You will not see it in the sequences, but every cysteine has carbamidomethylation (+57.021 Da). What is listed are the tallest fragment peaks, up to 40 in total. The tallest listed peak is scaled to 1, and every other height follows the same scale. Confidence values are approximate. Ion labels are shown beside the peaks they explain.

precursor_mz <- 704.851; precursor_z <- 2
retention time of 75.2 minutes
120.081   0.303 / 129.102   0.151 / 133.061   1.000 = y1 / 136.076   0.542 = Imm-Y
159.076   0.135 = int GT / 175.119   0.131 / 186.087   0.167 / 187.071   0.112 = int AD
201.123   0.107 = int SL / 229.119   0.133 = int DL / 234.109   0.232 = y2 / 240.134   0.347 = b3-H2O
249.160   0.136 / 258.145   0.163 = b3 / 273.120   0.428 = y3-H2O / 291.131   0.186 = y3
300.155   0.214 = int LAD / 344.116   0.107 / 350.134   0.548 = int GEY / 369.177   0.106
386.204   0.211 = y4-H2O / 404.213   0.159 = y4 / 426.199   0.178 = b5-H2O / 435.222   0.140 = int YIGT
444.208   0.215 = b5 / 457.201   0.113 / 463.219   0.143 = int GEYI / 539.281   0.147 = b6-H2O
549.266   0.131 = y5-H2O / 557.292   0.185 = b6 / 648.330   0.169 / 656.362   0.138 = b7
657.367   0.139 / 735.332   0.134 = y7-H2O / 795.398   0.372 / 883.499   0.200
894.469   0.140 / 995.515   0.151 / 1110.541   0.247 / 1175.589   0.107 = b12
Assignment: GSLADLVGEYIGTN
Confidence: 0.99
PTMs: none
Chemical formula: C61H97N15O23
Intensity explained: 70%
Cleavages seen: 8 of 13
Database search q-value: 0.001
Termini: one end was not made by the enzyme
Order not fixed by the main ion series: G1-L3, A4-D5, G8-Y10

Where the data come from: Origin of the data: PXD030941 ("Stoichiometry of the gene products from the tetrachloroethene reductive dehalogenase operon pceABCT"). Cleavage enzyme: trypsin. Recorded on Orbitrap Exploris 480.